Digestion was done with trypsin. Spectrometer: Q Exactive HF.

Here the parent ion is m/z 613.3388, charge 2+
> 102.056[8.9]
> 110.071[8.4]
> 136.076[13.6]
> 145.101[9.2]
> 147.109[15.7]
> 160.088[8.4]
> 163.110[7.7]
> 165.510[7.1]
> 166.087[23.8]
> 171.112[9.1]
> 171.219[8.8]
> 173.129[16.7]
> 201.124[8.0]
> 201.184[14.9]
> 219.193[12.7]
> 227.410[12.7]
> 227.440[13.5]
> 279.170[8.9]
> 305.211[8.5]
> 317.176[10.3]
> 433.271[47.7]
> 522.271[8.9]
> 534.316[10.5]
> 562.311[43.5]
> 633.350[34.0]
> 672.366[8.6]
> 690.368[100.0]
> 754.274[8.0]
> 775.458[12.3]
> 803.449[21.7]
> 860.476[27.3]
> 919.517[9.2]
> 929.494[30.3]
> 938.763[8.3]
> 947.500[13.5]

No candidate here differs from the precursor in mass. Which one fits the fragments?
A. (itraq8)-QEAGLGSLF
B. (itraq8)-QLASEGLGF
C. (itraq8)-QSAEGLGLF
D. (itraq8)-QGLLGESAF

A

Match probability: 99%
Ions assigned: 166.087 -> y1, 279.170 -> y2, 433.271 -> b1, 562.311 -> b2, 633.350 -> b3, 690.368 -> b4, 803.449 -> b5, 860.476 -> b6, 947.500 -> b7, 672.366 -> b4-H2O, 929.494 -> b7-H2O, 534.316 -> a2, 775.458 -> a5, 919.517 -> a7, 171.112 -> GL internal, 173.129 -> SL-CO internal, 201.124 -> SL internal, 102.056 -> imm(E), 305.211 -> intact tag